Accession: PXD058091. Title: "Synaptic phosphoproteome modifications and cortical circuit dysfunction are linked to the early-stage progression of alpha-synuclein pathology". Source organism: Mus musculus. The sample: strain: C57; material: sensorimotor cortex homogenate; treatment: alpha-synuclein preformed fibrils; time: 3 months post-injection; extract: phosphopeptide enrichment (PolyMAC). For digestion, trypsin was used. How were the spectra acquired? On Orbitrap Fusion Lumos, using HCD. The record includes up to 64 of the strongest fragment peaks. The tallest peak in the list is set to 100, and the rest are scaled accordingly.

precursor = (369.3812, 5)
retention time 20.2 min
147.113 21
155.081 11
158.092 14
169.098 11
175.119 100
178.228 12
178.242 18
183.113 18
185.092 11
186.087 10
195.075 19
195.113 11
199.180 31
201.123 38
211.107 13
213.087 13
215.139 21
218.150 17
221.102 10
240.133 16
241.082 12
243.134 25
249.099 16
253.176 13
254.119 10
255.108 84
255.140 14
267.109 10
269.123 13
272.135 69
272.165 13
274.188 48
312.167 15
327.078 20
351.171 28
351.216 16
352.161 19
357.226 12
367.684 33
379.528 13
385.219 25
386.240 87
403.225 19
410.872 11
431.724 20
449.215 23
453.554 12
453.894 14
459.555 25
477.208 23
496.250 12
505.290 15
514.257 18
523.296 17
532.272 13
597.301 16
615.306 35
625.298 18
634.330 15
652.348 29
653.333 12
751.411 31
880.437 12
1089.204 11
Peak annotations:
175.119	y1
255.108	b2-NH3
272.135	b2
274.188	y2
615.306	y5-CH4SO
385.219	b3
403.225	y3
514.257	b4
625.298	b5-H2O
158.092	y1-NH3
532.272	y4
357.226	a3
496.250	b4-H2O
Candidate: DRLEEVREHM[+15.9949]EEVR (99%)
Molecular formula: C74H123N25O28S | Cleavages seen: 7 of 13 | Precursor neutral mass: 1841.870 Da | Order not shown by the fragments: D1-R2, E5-M10